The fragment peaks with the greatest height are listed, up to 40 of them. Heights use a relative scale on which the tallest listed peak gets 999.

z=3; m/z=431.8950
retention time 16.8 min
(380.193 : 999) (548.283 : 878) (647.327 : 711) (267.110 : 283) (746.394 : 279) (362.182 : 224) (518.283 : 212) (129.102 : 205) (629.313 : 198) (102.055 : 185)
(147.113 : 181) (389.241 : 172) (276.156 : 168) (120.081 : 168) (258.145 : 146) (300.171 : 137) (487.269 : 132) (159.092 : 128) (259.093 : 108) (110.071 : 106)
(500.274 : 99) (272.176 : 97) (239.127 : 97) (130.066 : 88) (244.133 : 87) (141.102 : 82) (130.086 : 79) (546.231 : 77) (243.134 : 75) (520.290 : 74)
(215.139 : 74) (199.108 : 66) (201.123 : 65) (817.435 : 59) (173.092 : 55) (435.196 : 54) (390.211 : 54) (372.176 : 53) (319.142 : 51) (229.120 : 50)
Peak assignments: 147.113 is y1+, 276.156 is y2+, 389.241 is y3+, 518.283 is y4+, 647.327 is y5+, 746.394 is y6+, 817.435 is y7+, 267.110 is b2+, 380.193 is b3+, 239.127 is b4++, 548.283 is b5+, 129.102 is y1-H2O+, 130.086 is y1-NH3+, 258.145 is y2-H2O+, 500.274 is y4-H2O+, 629.313 is y5-H2O+, 362.182 is b3-H2O+, 520.290 is a5+, 201.123 is internal-VE-CO, 215.139 is internal-EI-CO, 229.120 is internal-VE, 243.134 is internal-EI, 259.093 is internal-EE, 372.176 is internal-EEL, 102.055 is immonium E, 110.071 is immonium H
Peptide candidates:
1. HEIPAVEELEK | almost certain
Modifications: none | Formula: C57H92N14O20 | Calculated mass: 1292.6612 Da | Backbone bonds with an ion: 9 of 10 | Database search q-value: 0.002 | Order not fixed by the main ion series: H1-E2

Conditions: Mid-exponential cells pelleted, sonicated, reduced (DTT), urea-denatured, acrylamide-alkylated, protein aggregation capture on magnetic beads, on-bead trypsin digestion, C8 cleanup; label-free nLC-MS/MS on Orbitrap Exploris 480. Sample conditions: organism: Desulfofundulus kuznetsovii; strain: TPOSR; material: cells; genotype: wild type; treatment: electron donor: lactate (control); dose: 20 mM; time: mid-exponential phase; setting: 55 °C. Cleaved with trypsin. Peptides were fragmented with HCD and the spectra were recorded on Orbitrap Exploris 480.